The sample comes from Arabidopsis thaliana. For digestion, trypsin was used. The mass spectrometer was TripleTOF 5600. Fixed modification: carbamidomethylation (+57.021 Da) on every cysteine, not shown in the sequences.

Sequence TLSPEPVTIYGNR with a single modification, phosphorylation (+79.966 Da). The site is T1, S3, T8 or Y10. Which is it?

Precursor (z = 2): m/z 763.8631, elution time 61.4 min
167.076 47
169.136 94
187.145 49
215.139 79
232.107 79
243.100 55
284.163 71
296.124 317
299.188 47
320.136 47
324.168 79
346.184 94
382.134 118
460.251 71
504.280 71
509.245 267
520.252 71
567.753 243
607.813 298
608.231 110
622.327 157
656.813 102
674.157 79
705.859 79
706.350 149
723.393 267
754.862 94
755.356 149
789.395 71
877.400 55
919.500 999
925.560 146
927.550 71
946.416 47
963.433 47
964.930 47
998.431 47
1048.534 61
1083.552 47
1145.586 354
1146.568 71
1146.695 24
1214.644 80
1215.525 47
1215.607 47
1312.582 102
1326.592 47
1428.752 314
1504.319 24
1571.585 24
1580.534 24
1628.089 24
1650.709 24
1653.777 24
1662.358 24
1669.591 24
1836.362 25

So it is S3: TLS[Phospho]PEPVTIYGNR. b2 at 215.139, y11^2 at 656.813 and y11 at 1312.582 can be explained by S3 but not by T1. ion(s): b3 at 382.134, y8 at 919.500 and y10 at 1145.586 | fits: S3 | does not fit: T8. The ions y4 at 509.245, y8 at 919.500 and y10 at 1145.586 fit S3 and not Y10.

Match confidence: secure, 99%
Ion assignments:
ion	m/z
a2	187.145
b2	215.139
b3-H3PO4	284.163
y3	346.184
b3	382.134
y8^2	460.251
y4	509.245
y11-H3PO4^2	607.813
b5	608.231
y5	622.327
y11^2	656.813
y6-NH3	706.350
parent-H2O^2	754.862
parent-NH3^2	755.356
y8	919.500
y9	1048.534
b10-H3PO4	1083.552
y10	1145.586
y11	1312.582